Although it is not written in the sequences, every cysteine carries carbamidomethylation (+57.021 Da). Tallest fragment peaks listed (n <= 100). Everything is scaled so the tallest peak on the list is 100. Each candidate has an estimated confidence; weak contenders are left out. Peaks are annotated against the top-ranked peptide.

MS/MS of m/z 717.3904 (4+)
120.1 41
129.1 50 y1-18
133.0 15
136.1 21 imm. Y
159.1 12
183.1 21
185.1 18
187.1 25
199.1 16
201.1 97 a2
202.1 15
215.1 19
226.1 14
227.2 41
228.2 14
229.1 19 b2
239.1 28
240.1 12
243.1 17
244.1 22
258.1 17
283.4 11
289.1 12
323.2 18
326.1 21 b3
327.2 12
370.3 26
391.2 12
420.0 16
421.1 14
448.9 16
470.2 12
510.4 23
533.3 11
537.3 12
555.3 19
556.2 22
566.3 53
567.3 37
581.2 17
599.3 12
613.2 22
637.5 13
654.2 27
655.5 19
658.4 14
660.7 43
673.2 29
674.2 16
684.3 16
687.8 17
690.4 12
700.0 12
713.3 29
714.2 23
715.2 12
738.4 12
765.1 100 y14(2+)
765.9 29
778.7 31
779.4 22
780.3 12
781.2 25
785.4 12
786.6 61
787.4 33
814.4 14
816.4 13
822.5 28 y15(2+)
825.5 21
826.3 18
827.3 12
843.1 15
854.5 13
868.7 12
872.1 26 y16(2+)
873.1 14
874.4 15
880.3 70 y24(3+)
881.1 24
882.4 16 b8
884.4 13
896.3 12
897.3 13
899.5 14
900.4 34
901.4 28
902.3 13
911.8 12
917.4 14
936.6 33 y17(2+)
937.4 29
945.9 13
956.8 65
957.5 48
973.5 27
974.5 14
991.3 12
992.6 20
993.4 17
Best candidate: DLPSIKEVIEVDPSAGPKPLTIQEYK, 0.99
PTMs: none
Chemical formula: C130H212N30O42
Monoisotopic mass: 2865.5375 Da
Mass error: -1.8 ppm
Share of listed intensity explained: 21%
Bonds covered: 7 of 25
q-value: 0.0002
Measured neutral mass: 2865.532 Da
Residues whose order the peaks leave open: D1-L2, S4-V8, P13-K26

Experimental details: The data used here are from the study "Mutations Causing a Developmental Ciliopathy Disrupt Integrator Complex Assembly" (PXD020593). The study's record names Drosophila melanogaster and Homo sapiens. Experimental condition: strain: S2. Digest: trypsin. The instrument in this experiment was Orbitrap Fusion. MS2 resolution: low (0.5 m/z tolerance).